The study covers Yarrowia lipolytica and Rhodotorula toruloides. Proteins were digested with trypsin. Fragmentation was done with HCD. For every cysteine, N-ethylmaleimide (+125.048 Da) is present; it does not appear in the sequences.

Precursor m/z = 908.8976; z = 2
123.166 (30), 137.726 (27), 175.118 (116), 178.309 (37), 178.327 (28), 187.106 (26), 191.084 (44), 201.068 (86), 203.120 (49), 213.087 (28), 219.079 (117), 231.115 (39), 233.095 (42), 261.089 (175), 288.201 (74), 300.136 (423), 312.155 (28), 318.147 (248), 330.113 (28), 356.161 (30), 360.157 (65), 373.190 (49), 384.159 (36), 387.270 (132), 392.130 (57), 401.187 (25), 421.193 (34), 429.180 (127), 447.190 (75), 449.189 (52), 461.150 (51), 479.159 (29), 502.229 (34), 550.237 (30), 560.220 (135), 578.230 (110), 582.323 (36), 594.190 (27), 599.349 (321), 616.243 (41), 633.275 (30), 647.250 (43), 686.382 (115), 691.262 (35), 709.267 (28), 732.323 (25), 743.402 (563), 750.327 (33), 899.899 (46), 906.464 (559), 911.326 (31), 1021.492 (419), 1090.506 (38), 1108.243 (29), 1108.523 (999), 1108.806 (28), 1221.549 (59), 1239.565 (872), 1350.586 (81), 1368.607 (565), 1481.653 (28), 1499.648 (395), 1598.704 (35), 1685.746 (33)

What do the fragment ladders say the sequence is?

The precursor at m/z 908.8976, charge 2+, has a neutral mass of 1815.781 Da.

y ions in order from the C-terminus, measured from water plus a proton (19.018):
y1 175.118: +156.100 = R
y2 288.201: +113.083 = L/I
y3 387.270: +99.069 = V
y5 599.349: +212.079 = possibly D + P (order not shown)
y6 686.382: +87.033 = S
y7 743.402: +57.020 = G
y8 906.464: +163.062 = Y
y9 1021.492: +115.028 = D
y10 1108.523: +87.031 = S
y11 1239.565: +131.042 = M
y12 1368.607: +129.042 = E
y13 1499.648: +131.041 = M
y14 1598.704: +99.056 = V
y15 1685.746: +87.042 = S
How far from the last y ion to MH+? 131.04 = M

b ladder, read from the N-terminal end, beginning with a proton (1.007):
b2 219.079: +218.072 = possibly A + M(+15.99), or M + S (order not shown)
b3 318.147: +99.068 = V
b4 449.189: +131.042 = M
b5 578.230: +129.041 = E
b6 709.267: +131.037 = M
b8 911.326: +202.059 = possibly A + M, or D + S (order not shown)

These steps get as far as MSVMEMSDYGS[212.079 Da]VLR, leaving the gaps open. L = Leu or Ile.

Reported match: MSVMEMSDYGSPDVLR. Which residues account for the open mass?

212.079 = PD (calculated 212.080)
Total: 1815.784 Da calculated, 1815.781 Da from the precursor.

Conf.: secure, 99%
Marked peaks:
y1	175.118
y2	288.201
y3	387.270
y5	599.349
y6	686.382
y7	743.402
y8	906.464
y9	1021.492
y10	1108.523
y11	1239.565
y12	1368.607
y13	1499.648
y13²⁺	750.327
y14	1598.704
y15	1685.746
b2	219.079
b3	318.147
b4	449.189
b5	578.230
b6	709.267
b8	911.326
y5-NH3	582.323
y10-H2O	1090.506
y11-H2O	1221.549
y12-H2O	1350.586
b2-H2O	201.068
b3-H2O	300.136
b5-H2O	560.220
b6-H2O	691.262
a2	191.084
a4	421.193
a5	550.237
p-H2O²⁺	899.899
internal-SV	187.106
internal-VM-CO	203.120
internal-PD	213.087
internal-VM	231.115
internal-ME-CO	233.095
internal-ME	261.089
internal-PDV	312.155
internal-VME	360.157
internal-MEM	392.130
internal-SVME	447.190
internal-MEMS	479.159